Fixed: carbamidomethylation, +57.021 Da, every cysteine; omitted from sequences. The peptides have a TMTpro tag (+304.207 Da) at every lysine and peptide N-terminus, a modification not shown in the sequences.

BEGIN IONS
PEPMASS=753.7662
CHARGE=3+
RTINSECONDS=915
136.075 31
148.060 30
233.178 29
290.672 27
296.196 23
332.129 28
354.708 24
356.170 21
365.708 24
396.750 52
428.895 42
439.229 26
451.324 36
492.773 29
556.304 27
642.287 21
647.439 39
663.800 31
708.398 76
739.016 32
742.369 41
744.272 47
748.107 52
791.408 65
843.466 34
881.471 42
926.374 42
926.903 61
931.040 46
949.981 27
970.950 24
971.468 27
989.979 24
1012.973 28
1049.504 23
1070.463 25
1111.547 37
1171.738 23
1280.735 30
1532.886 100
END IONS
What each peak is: no ion series assigned
Likeliest peptide: no peptide assigned

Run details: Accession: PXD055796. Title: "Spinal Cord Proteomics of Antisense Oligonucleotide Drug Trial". Taxon: Homo sapiens. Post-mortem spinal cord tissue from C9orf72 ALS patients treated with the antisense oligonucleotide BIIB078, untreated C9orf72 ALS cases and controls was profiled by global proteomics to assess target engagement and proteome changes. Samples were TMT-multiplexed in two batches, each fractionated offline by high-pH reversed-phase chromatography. Conditions of this sample: run type: fraction series; material: spinal cord tissue; extract: high-pH reversed-phase peptide fraction; fraction: 57. Digestion of the proteins employed trypsin. Acquisition details: instrument Orbitrap Astral, fragmentation HCD.